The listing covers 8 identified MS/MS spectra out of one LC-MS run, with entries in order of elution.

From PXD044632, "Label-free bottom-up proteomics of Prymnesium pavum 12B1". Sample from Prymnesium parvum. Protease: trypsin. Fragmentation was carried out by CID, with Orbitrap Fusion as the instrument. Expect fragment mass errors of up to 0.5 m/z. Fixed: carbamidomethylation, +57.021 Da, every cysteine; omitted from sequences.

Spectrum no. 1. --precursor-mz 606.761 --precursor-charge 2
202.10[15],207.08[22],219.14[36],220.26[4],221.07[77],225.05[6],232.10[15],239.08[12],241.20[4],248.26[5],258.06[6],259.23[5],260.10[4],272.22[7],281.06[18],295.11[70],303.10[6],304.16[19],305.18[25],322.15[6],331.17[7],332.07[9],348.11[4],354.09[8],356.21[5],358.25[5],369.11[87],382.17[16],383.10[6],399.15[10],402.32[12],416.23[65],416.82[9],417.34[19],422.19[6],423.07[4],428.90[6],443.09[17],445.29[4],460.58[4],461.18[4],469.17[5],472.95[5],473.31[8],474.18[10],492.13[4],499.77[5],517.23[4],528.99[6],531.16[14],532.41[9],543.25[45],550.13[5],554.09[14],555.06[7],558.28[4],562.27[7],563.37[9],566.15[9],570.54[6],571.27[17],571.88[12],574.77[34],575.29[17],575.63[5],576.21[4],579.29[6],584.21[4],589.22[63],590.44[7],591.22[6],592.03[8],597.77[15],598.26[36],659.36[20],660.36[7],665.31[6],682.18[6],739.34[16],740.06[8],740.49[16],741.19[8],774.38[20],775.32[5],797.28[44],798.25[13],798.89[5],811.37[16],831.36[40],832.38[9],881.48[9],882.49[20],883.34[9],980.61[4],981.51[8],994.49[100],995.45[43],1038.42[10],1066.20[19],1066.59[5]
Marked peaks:
* 248.26 = y2 +TK
* 416.23 = y4 +PA
* 531.16 = y5 +D
* 659.36 = y6 +Q
* 774.38 = y7 +D
* 831.36 = y8 +G
* 994.49 = y9 +Y
* 571.27 = y10^2 +M[+15.9949]
* 219.14 = b2 +AM[+15.9949]
* 382.17 = b3 +Y
* 554.09 = b5 +GD
* 682.18 = b6 +Q
* 797.28 = b7 +D
* 665.31 = b6-NH3
* 354.09 = a3
* 1038.42 = a10
* 597.77 = parent-H2O^2
* 660.36 = y6+i
* 775.32 = y7+i
* 798.25 = b7+i
* 832.38 = y8+i
* 995.45 = y9+i
Peptide: AM[+15.9949]YGDQDPATK
Estimated confidence: secure, 99%

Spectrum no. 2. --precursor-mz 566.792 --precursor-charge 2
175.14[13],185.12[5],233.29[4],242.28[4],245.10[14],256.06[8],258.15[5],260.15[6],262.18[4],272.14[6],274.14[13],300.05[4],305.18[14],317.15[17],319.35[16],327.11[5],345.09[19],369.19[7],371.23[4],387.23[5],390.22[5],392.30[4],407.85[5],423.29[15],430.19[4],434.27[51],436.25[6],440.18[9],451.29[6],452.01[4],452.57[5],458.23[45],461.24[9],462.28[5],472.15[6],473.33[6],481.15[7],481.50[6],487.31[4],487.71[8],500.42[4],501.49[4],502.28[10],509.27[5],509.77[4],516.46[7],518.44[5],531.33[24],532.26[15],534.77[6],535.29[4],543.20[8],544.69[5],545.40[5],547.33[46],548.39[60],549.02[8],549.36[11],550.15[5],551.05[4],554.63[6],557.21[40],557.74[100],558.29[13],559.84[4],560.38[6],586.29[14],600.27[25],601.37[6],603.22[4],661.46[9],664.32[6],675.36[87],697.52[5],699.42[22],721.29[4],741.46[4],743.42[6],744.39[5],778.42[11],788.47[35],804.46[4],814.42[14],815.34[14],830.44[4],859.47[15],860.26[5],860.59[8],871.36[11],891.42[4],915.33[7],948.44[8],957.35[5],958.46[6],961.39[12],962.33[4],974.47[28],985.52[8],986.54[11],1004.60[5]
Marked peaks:
* 319.35 = y3 +TAK
* 434.27 = y4 +D
* 547.33 = y5 +I
* 675.36 = y6 +Q
* 788.47 = y7 +L
* 859.47 = y8 +A
* 974.47 = y9 +D
* 487.71 = y9^2
* 531.33 = y10^2 +S
* 274.14 = b3 +ASD
* 345.09 = b4 +A
* 458.23 = b5 +L
* 586.29 = b6 +Q
* 699.42 = b7 +I
* 814.42 = b8 +D
* 986.54 = b10 +TA
* 256.06 = b3-H2O
* 327.11 = b4-H2O
* 440.18 = b5-H2O
* 317.15 = a4
* 958.46 = a10
* 557.74 = parent-H2O^2
Peptide: ASDALQIDTAK
Estimated confidence: secure, 99%

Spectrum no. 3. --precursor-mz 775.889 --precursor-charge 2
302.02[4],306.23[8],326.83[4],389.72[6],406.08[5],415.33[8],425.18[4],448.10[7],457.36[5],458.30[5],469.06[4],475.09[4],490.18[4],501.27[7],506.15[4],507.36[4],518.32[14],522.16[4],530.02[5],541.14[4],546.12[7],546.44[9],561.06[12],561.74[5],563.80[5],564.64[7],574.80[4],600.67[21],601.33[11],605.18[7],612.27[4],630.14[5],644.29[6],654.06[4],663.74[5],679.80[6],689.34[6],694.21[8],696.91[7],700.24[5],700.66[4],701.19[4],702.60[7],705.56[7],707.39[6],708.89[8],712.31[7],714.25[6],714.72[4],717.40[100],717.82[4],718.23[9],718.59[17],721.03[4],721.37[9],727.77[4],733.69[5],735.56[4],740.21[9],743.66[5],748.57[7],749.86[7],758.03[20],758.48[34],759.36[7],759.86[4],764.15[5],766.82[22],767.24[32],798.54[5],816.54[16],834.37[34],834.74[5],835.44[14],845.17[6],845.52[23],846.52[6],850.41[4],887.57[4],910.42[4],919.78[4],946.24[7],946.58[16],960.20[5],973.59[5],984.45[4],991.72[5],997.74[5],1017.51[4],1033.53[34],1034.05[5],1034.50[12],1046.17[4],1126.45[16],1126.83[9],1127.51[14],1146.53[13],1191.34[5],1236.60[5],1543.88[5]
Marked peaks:
* 506.15 = y4
* 717.40 = y6 +PN
* 845.52 = y7 +Q
* 946.58 = y8 +T
* 1033.53 = y9 +S
* 518.32 = b5
* 834.37 = b8 +STQ
* 816.54 = b8-H2O
* 306.23 = a3
* 1146.53 = y10 or b11
* 767.24 = parent-H2O^2
* 846.52 = y7+i
Peptide: VFSALSTQPNTTER
Estimated confidence: probable, 90%

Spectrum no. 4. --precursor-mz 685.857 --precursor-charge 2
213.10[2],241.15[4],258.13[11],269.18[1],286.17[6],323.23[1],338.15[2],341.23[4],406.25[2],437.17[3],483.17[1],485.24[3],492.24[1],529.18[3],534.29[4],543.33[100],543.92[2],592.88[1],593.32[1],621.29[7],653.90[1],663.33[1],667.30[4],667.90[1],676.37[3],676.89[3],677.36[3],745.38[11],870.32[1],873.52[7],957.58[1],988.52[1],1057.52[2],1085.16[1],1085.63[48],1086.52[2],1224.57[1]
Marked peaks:
* 406.25 = y3 +CVK
* 745.38 = y6 +PLE
* 873.52 = y7 +K
* 437.17 = y7^2
* 1085.63 = y9 +PD
* 543.33 = y9^2
* 286.17 = b2 +WV
* 534.29 = y9-H2O^2
* 258.13 = a2
* 676.89 = parent-H2O^2
* 1086.52 = y9+i
Peptide: WVPDKPLECVK
Estimated confidence: secure, 99%

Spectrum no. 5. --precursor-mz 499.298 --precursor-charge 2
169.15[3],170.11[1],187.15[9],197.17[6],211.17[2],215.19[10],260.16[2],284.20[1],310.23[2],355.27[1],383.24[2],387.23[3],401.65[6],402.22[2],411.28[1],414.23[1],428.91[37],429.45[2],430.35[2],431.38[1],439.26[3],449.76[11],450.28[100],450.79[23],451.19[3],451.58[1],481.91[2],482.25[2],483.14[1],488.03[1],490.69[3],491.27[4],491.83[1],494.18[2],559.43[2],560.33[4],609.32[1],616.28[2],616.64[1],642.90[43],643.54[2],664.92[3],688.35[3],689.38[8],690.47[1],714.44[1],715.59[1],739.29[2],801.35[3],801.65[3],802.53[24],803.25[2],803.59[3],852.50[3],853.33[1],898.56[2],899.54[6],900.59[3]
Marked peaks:
* 559.43 = y5
* 688.35 = y6 +E
* 801.35 = y7 +L
* 449.76 = y8^2 +P
* 197.17 = b2 +VP
* 439.26 = b4 +LE
* 169.15 = a2
Peptide: VPLEEGIIK
Estimated confidence: probable, 90%

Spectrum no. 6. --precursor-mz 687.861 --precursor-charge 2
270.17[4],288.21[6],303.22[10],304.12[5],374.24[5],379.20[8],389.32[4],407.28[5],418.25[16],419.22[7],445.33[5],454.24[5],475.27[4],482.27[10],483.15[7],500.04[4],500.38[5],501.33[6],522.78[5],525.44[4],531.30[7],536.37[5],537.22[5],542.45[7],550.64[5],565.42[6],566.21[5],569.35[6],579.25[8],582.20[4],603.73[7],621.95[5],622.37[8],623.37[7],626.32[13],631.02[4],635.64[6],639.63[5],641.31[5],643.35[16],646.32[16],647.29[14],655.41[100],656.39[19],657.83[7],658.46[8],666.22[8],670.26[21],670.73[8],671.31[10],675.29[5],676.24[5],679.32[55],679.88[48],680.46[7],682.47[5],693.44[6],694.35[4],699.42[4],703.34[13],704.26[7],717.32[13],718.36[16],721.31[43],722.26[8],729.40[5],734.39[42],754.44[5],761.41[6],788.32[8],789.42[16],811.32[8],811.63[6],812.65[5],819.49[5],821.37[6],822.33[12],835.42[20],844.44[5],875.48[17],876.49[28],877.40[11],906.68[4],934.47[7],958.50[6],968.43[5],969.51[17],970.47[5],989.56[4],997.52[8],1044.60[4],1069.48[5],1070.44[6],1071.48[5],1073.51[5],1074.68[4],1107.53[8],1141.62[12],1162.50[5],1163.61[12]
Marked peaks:
* 303.22 = y2 +QR
* 418.25 = y3 +D
* 531.30 = y4 +I
* 646.32 = y5 +D
* 717.32 = y6 +A
* 788.32 = y7 +A
* 875.48 = y8 +S
* 500.38 = b5
* 658.46 = b7 +SA
* 729.40 = b8 +A
* 844.44 = b9 +D
* 699.42 = y6-H2O
* 482.27 = b5-H2O
* 569.35 = b6-H2O
* 1044.60 = a11
* 679.32 = parent-H2O^2
Peptide: VISSLSAADIDQR
Estimated confidence: probable, 90%

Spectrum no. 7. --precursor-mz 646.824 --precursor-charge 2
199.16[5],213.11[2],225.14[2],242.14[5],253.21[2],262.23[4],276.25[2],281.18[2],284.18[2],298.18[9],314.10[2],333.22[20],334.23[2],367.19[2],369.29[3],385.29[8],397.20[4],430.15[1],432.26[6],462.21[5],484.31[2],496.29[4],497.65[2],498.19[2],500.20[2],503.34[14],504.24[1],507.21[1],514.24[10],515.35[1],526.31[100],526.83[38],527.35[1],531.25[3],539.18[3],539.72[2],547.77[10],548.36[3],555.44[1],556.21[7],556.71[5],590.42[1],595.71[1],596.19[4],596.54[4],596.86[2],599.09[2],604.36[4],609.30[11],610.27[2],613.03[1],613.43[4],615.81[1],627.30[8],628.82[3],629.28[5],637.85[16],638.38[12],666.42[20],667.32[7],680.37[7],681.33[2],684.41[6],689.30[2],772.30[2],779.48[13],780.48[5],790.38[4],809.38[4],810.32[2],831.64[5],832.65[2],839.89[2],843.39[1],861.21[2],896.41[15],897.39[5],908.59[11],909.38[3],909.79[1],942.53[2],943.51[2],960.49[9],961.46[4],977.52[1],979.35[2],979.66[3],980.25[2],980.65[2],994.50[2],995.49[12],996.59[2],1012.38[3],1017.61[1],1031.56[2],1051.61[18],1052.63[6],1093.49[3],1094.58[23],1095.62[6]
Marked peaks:
* 262.23 = y2 +SR
* 333.22 = y3 +A
* 432.26 = y4 +V
* 503.34 = y5 +A
* 666.42 = y6 +Y
* 779.48 = y7 +L
* 908.59 = y8 +E
* 979.66 = y9 +A
* 1094.58 = y10 +D
* 547.77 = y10^2
* 199.16 = b2 +TP
* 314.10 = b3 +D
* 385.29 = b4 +A
* 514.24 = b5 +E
* 627.30 = b6 +L
* 790.38 = b7 +Y
* 960.49 = b9 +AV
* 496.29 = b5-H2O
* 609.30 = b6-H2O
* 637.85 = parent-H2O^2
* 504.24 = y5+i
* 515.35 = b5+i
* 610.27 = b6-H2O+i
* 667.32 = y6+i
* 780.48 = y7+i
* 1095.62 = y10+i
Peptide: TPDAELYAVASR
Estimated confidence: secure, 99%

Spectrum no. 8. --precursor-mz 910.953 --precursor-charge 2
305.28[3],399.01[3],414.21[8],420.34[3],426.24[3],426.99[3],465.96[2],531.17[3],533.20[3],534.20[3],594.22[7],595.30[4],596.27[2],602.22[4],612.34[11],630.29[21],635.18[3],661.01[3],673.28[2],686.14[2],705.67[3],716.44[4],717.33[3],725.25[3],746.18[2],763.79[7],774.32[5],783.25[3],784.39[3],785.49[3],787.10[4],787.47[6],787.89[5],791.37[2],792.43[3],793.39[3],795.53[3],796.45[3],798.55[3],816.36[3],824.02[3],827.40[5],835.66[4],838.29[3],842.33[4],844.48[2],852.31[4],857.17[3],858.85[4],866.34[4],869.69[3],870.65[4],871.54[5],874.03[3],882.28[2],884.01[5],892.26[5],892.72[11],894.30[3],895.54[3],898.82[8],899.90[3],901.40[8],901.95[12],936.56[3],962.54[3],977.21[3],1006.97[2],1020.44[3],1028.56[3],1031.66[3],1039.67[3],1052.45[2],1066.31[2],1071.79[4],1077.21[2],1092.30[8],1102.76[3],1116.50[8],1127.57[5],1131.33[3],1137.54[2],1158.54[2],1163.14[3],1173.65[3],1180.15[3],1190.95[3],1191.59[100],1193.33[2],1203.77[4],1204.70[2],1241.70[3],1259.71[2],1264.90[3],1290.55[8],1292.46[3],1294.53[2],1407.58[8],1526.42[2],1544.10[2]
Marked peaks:
* 414.21 = y4
* 1191.59 = y11
* 1290.55 = y12 +V
* 531.17 = b5
* 630.29 = b6 +V
* 1294.53 = b12
* 1407.58 = b13 +L
* 612.34 = b6-H2O
* 602.22 = a6
* 901.95 = parent-H2O^2
Peptide: SSVQEVPTGDFM[+15.9949]LPLGK
Estimated confidence: probable, 90%